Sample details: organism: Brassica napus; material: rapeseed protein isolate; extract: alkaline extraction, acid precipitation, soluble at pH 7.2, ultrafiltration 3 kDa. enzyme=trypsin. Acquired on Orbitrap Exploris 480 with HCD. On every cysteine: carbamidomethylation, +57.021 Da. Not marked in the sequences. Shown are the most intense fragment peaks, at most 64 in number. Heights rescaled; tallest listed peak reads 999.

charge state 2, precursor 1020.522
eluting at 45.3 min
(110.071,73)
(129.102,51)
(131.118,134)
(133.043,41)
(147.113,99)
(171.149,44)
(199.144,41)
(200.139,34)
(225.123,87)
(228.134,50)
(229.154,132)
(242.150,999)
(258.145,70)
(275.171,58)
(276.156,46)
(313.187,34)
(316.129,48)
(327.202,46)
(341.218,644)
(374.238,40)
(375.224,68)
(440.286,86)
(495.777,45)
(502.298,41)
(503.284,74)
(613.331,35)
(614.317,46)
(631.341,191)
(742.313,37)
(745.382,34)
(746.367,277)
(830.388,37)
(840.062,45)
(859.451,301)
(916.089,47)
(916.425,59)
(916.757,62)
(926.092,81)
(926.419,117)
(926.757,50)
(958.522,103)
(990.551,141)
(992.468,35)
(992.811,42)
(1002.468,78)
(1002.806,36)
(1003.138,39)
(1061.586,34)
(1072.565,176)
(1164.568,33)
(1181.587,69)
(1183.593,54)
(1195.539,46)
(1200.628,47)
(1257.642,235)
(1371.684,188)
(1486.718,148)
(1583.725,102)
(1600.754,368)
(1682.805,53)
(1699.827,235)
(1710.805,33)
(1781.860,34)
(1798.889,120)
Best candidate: IQVVNDNGQNVLDQQVQ[Deamidated]K, moderate; else IQVVNDNGQNVLDQQ[Deamidated]VQK, very weak; else IQVVNDNGQNVLDQ[Deamidated]QVQK, very weak
The doubt is over which residue is modified.
Marked peaks, taking the likeliest candidate:
y1-H2O: 129.102
y1: 147.113
internal VV-CO: 171.149
internal VV: 199.144
internal QV-CO: 200.139
b2-NH3: 225.123
internal QV: 228.134
b2: 242.150
y2-H2O: 258.145
y2: 276.156
internal VVN: 313.187
internal QVV: 327.202
b3: 341.218
y3: 375.224
b4: 440.286
y4: 503.284
y5-NH3: 614.317
y5: 631.341
y6: 746.367
y7: 859.451
y8: 958.522
y9: 1072.565
b11-NH3: 1164.568
b11: 1181.587
y10-NH3: 1183.593
y10: 1200.628
y11: 1257.642
y12: 1371.684
y13: 1486.718
y14-NH3: 1583.725
y14: 1600.754
y15-NH3: 1682.805
y15: 1699.827
y16-NH3: 1781.860
y16: 1798.889